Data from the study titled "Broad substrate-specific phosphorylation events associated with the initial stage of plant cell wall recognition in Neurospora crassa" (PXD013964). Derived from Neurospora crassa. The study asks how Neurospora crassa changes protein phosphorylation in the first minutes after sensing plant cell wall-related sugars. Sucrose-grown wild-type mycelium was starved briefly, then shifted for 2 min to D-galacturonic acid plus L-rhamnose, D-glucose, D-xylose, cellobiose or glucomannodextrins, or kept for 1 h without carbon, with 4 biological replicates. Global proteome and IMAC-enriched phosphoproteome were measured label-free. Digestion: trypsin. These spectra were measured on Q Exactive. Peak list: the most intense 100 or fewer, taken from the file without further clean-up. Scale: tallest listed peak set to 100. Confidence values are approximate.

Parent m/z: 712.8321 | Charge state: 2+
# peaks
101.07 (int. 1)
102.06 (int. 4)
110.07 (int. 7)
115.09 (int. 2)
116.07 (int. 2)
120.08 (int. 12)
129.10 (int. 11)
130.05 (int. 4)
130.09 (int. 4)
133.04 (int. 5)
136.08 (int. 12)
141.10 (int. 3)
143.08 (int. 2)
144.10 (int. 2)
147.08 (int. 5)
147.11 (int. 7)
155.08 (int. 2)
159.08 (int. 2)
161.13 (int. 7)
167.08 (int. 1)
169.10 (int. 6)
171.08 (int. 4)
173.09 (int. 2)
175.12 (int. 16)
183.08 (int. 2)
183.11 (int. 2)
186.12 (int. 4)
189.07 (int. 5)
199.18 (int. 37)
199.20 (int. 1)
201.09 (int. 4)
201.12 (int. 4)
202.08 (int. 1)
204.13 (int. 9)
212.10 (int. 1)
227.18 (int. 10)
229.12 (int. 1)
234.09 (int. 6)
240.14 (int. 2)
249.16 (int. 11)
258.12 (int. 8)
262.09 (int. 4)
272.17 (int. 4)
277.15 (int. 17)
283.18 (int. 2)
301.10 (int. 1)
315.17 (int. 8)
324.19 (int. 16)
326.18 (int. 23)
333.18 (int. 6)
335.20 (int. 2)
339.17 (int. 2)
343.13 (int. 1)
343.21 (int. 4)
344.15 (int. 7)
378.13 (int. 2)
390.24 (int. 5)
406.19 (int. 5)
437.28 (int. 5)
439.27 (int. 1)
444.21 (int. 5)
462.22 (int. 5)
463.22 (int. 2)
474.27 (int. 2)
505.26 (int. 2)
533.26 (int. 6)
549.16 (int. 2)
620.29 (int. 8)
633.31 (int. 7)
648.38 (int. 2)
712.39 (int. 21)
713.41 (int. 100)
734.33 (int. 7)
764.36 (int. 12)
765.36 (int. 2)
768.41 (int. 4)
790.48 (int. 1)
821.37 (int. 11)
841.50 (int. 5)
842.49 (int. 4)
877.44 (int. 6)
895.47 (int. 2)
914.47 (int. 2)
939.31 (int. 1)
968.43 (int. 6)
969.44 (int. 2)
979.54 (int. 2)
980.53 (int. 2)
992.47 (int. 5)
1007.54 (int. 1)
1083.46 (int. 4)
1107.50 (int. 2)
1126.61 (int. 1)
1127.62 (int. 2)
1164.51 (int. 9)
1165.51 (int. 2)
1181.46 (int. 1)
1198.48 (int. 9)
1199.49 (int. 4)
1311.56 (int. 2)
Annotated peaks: [(147.11, "y1"), (204.13, "y2"), (333.18, "y3"), (462.22, "y4"), (533.26, "y5"), (620.29, "y6"), (734.33, "y7"), (821.37, "y8"), (968.43, "y9"), (1083.46, "y10"), (1198.48, "y11"), (1311.56, "y12"), (227.18, "b2"), (129.10, "y1-H2O"), (130.09, "y1-NH3"), (186.12, "y2-H2O"), (315.17, "y3-H2O"), (444.21, "y4-H2O"), (1181.46, "y11-NH3"), (324.19, "b3-H2O"), (199.18, "a2"), (344.15, "int(LDD)"), (102.06, "imm E"), (120.08, "imm F"), (463.22, "y4 iso1"), (969.44, "y9 iso1"), (1199.49, "y11 iso1")]
Putative IDs:
1) ILDDFSNSAEEGK, probability 0.99
Calculated monoisotopic mass: 1423.6467 Da
Bond coverage: 12 of 12
Protein match: Nucleolar protein 2 (NCU02511, Q7SHV1)
Organism: Neurospora crassa
Residues whose order the peaks leave open: none